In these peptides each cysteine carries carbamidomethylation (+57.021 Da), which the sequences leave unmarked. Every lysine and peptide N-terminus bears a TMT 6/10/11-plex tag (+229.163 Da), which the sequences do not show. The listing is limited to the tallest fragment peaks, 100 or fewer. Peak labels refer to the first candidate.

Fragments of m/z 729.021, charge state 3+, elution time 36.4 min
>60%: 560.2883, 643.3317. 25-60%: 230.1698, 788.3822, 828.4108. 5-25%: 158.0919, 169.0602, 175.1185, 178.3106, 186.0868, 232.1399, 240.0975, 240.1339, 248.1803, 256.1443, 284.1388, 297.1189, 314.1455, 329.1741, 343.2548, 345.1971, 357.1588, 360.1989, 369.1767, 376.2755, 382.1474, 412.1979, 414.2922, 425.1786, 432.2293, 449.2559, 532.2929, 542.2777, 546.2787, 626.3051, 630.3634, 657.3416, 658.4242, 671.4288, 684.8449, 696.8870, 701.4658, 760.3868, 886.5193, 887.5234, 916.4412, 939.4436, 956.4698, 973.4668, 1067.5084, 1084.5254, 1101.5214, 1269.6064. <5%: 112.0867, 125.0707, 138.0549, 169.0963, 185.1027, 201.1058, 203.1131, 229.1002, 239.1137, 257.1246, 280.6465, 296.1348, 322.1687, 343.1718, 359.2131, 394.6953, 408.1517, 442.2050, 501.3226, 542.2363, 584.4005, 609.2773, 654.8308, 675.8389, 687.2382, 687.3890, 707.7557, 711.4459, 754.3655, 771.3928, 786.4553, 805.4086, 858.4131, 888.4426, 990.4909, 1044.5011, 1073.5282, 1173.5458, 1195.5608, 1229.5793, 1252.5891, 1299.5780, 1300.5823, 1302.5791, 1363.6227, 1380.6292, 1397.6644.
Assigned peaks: y1 +R at 175.1185; y2 +G at 232.1399; y3 +Q at 360.1989; y4 +W at 546.2787; y5 +P at 643.3317; y5^2+ at 322.1687; y6 +Q at 771.3928; y7 +G at 828.4108; y8 +Q at 956.4698; y9 +Q at 1084.5254; y11 +GQ at 1269.6064; y12 +Q at 1397.6644; b1 +D at 345.1971; b2 +S at 432.2293; b3 +Q at 560.2883; b4 +P at 657.3416; b5 +M at 788.3822; b6 +Q at 916.4412; b7 +G at 973.4668; b8 +Q at 1101.5214; b9 +Q at 1229.5793; y1-17 at 158.0919; y3-17 at 343.1718; y5-17 at 626.3051; y6-17 at 754.3655; y8-17 at 939.4436; y9-17 at 1067.5084; y10-17 at 1195.5608; y11-17 at 1252.5891; y12-17 at 1380.6292; b3-18 at 542.2777; a3 at 532.2929; a5 at 760.3868; a6 at 888.4426; a8 at 1073.5282; int. QG at 186.0868; int. PM-28 at 201.1058; int. PM at 229.1002; int. PW-28 at 256.1443; int. QQ at 257.1246; int. PW at 284.1388; int. QGQ at 314.1455; int. QPM at 357.1588; int. QPW at 412.1979; int. QGQQ at 442.2050; int. PMQGQ at 542.2363; R-17 immonium at 112.0867; intact tag at 230.1698
Match: DSQPMQGQQQGQPWQGR (prob. 99%)
Modified residues: only the fixed ones
Elemental formula: C88[13C]4H142N29[15N]O30S
Calculated mass: 2184.0333 Da
Intensity explained: 65%
Order not fixed by the main ion series: none

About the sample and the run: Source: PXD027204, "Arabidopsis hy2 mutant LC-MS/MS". Organism(s): Arabidopsis thaliana. Sample conditions: strain: Col-4; material: seedlings; genotype: wild type; medium: half-strength Murashige and Skoog, 1% sucrose, agar; fraction: 5. Cleaved with trypsin. Spectra were recorded on Orbitrap Fusion Lumos using HCD fragmentation.